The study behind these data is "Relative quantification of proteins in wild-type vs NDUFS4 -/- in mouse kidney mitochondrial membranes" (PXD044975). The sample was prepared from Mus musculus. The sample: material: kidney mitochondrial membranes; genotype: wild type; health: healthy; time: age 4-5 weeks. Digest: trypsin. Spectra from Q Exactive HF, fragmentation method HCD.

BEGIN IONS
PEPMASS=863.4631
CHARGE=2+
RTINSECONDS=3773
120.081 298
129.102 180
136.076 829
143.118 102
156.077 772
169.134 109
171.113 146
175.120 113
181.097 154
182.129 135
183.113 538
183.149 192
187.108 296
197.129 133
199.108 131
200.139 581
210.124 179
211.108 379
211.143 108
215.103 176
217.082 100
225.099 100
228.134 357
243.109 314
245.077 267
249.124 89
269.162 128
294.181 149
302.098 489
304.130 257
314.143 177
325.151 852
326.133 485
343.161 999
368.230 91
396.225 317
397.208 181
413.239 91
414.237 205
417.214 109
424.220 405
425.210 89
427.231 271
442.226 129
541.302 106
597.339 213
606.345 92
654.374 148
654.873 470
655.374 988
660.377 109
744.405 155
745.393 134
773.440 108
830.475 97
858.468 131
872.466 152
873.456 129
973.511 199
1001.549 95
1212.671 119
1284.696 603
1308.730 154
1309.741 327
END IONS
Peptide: QVDVPTLTGAFGILASH (prob. 99%)
Mods: none; Elemental formula: C78H124N20O24; Share of listed intensity explained: 55%; Backbone bonds with an ion: 11 of 16; Protein: ATP synthase F(1) complex subunit delta, mitochondrial (Atp5f1d, Q9D3D9); Residues: 57-73; Measured neutral mass: 1724.912 Da; Residues the ladder does not order: Q1-V2, P5-L7, G9-A10, G12-I13
Peaks accounted for: 120.081 [imm F], 143.118 [GI-CO internal], 156.077 [y1], 169.134 [VP-CO internal], 171.113 [GI internal], 181.097 [PT-H2O internal], 187.108 [VD-CO internal], 197.129 [VP internal], 199.108 [PT internal], 200.139 [a2], 210.124 [b2-H2O], 211.108 [b2-NH3], 215.103 [VD internal], 225.099 [y2-H2O], 228.134 [b2], 243.109 [y2], 314.143 [y3], 325.151 [b3-H2O], 326.133 [b3-NH3], 343.161 [b3], 413.239 [PTLT internal], 414.237 [a4], 424.220 [b4-H2O], 427.231 [y4], 442.226 [b4], 541.302 [PTLTGA internal], 597.339 [y6], 744.405 [y7], 872.466 [y9], 973.511 [y10], 1284.696 [y13]